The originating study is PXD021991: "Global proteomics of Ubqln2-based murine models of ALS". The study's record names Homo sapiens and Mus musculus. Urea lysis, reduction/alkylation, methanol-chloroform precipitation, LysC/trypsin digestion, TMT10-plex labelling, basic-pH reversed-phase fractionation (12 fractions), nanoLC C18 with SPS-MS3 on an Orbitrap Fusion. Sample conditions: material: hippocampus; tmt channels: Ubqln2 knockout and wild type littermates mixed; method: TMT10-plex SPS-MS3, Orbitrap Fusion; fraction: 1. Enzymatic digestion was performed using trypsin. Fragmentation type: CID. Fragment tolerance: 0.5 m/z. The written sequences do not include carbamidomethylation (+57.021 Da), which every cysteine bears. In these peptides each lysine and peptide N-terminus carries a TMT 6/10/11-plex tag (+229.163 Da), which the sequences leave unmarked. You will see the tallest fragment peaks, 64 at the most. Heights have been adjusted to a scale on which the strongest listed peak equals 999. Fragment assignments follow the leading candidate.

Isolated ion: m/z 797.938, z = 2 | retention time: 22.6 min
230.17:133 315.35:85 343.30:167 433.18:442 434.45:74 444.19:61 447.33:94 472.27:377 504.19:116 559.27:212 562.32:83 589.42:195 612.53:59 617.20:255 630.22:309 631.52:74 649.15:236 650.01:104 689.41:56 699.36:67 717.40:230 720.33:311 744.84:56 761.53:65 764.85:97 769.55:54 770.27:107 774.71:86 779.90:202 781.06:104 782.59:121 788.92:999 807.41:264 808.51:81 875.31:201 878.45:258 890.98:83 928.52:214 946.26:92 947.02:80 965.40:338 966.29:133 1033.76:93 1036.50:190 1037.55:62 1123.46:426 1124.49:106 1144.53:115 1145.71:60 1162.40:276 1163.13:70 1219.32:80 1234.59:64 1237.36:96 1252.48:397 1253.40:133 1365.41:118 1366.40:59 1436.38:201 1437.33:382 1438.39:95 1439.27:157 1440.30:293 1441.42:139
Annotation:
mz,ion
433.18,y2
649.15,y4
720.33,y5
807.41,y6
878.45,y7
965.40,y8
1036.50,y9
1123.46,y10
1252.48,y11
343.30,b1
472.27,b2
559.27,b3
630.22,b4
717.40,b5
875.31,b7
1162.40,b10
1234.59,y11-H2O
699.36,b5-H2O
770.27,b6-H2O
1144.53,b10-H2O
444.19,a2
689.41,a5
562.32,y3 or y10^2
788.92,precursor-H2O^2
650.01,y4 M+1
808.51,y6 M+1
966.29,y8 M+1
1037.55,y9 M+1
1124.49,y10 M+1
1145.71,b10-H2O M+1
1253.40,y11 M+1
Best hit: LESASASASEGK, near certain
PTMs: only the fixed ones
Formula: C61[13C]8H117N15[15N]2O25
Share of listed intensity explained: 62%
Cleavages seen: 9 of 11
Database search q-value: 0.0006
Organism: Mus musculus
Neutral mass: 1593.861 Da
Order taken from the database: S9-E10, G11-K12